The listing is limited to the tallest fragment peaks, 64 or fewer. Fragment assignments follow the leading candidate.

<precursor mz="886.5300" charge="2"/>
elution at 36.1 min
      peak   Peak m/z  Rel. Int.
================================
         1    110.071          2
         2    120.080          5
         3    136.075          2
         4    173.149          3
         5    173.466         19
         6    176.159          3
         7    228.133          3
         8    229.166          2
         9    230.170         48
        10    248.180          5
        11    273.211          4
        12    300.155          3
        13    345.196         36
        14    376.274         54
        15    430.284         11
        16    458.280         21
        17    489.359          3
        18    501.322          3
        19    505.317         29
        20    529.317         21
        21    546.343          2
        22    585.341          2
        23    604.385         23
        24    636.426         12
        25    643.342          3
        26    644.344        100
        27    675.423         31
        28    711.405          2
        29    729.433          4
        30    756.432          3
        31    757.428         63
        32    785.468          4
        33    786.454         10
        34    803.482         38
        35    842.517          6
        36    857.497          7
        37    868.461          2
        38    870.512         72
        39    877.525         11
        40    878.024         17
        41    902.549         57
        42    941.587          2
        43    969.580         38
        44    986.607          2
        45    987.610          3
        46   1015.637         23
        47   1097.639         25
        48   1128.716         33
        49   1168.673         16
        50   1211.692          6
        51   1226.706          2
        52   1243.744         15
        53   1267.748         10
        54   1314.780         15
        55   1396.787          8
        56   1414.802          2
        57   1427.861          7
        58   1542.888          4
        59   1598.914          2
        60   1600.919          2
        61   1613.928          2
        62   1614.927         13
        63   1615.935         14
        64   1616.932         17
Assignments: 376.274 y1, 505.317 y2, 604.385 y3, 675.423 y4, 803.482 y5, 902.549 y6, 1015.637 y7, 1128.716 y8, 1243.744 y9, 1314.780 y10, 1427.861 y11, 345.196 b1, 458.280 b2, 529.317 b3, 644.344 b4, 757.428 b5, 870.512 b6, 969.580 b7, 1097.639 b8, 1168.673 b9, 1267.748 b10, 1396.787 b11, 785.468 y5-H2O, 786.454 y5-NH3, 1226.706 y9-NH3, 430.284 a2, 501.322 a3, 729.433 a5, 842.517 a6, 941.587 a7, 877.525 prec-H2O^2+, 878.024 prec-NH3^2+, 228.133 internal VQ, 300.155 internal IAD, 230.170 tag ion
Top candidate: [+229.1629]-DIADLIVQAVEK[+229.1629] (secure)
Mods: a TMT 6/10/11-plex tag on the N-terminus and a TMT 6/10/11-plex tag on K12
Chemical formula: C74[13C]8H140N16[15N]2O24
Calculated monoisotopic mass: 1771.0497 Da
Cleavages seen: 11 of 11
Species: Chaetomium thermophilum
Observed mass: 1771.045 Da
Order taken from the database: none

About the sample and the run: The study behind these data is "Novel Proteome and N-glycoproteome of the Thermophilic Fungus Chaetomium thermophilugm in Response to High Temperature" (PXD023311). Source species: Thermochaetoides thermophila. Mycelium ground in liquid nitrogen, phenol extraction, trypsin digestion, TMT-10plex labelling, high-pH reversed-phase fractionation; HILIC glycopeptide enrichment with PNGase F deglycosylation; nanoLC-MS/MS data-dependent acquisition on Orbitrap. The enzyme used for digestion was trypsin. Instrument used: Q Exactive Plus. Fragmentation used: HCD.